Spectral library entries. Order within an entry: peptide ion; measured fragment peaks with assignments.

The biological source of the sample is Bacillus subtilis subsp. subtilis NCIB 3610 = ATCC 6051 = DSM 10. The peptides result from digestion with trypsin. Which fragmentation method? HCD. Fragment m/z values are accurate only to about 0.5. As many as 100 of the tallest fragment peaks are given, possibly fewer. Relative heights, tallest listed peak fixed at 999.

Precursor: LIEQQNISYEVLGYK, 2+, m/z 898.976
212.2 68
213.1 56
215.1 91
217.1 215
223.2 79
227.1 543 b2
228.0 115
229.1 58
240.1 432
241.0 53
242.1 56
243.1 200
244.1 73
251.1 87
257.2 155
258.2 218
260.2 94
270.2 72
293.1 64 y2-NH3
299.2 55
310.1 163 y2
311.1 90
330.2 130
331.2 83
338.1 103 b3-H2O
339.1 71
341.2 97
351.3 60
353.2 67
354.2 152
355.0 55
356.2 232 b3
359.1 55
367.2 540 y3
368.2 157 y3 iso1
369.1 60
371.2 100
373.2 76
380.1 169
381.2 74
386.1 110
388.2 54
392.2 66
399.1 138
401.2 105
432.2 98
433.2 67
437.1 104
439.2 133
444.3 54
454.1 89
456.2 57 a4
465.1 95
466.1 86
467.2 95 b4-NH3
479.1 109
480.2 533 y4
481.3 88 y4 iso1
482.2 177
483.2 80
484.1 107 b4
493.1 55
499.2 95
500.2 61
501.2 60
536.2 62 y9++
545.2 55
546.2 57
554.1 55
567.2 121
571.3 54
578.2 88
579.3 281 y5
580.3 85 y5 iso1
592.1 55
595.1 182
596.1 70
607.3 54
612.2 88 b5
613.3 76
631.3 54
649.1 58
704.0 54
706.3 66
708.3 221 b6-H2O or y6
709.2 123
712.5 187
726.2 140 b6
768.2 67
835.4 53
839.3 60 b7
871.3 300 y7
872.4 74 y7 iso1
958.4 999 y8
959.4 242 y8 iso1
1071.5 290 y9
1072.6 75
1112.1 76
1185.6 368 y10
1186.7 192 y10 iso1
Confidence: 99%